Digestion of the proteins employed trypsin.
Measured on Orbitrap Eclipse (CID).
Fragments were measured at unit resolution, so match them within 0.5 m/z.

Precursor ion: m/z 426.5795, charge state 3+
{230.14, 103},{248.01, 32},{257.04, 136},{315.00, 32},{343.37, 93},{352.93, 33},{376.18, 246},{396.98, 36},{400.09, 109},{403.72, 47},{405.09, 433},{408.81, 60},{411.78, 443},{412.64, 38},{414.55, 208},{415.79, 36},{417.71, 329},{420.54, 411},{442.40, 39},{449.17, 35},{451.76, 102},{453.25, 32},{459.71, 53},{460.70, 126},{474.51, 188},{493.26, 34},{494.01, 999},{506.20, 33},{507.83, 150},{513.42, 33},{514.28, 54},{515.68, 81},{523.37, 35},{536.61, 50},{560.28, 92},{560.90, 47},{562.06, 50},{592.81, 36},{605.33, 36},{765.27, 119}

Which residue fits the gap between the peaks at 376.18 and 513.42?
Measured gap 137.24 versus residue mass 137.06: a match to histidine (H).

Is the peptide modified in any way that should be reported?
Yes. On the peptide: a TMT 6/10/11-plex tag on the N-terminus and a TMT 6/10/11-plex tag on K7.

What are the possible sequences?
(tmt)-LYSGDHK(tmt)
Estimated confidence: secure, 99%

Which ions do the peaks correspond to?
376.18 is y1, 513.42 is y2, 257.04 is y2(2+), 506.20 is b2, 765.27 is b5, 451.76 is b6(2+), 343.37 is y4(2+) or b1, 420.54 is parent-18(3+)